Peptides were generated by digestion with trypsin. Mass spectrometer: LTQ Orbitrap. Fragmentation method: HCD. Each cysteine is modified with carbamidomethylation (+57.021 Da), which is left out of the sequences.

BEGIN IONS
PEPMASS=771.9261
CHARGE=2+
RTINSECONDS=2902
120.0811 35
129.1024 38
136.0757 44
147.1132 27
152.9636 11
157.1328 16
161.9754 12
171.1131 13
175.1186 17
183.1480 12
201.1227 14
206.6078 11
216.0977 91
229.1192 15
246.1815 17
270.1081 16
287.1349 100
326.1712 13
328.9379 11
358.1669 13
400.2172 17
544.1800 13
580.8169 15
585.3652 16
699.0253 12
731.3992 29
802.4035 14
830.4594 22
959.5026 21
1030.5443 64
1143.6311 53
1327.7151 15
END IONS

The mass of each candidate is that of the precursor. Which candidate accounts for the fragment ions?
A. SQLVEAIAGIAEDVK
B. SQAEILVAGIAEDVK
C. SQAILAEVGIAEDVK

Answer: C

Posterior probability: 99%
Identified fragments:
b3: 287.1349
b2: 216.0977
y10: 1030.5443
y11: 1143.6311
y1-H2O: 129.1024
y7: 731.3992
y1: 147.1132
y8: 830.4594
y9: 959.5026
b4: 400.2172
y2: 246.1815
b3-NH3: 270.1081
internal EV: 229.1192
internal EV-CO: 201.1227
internal GI: 171.1131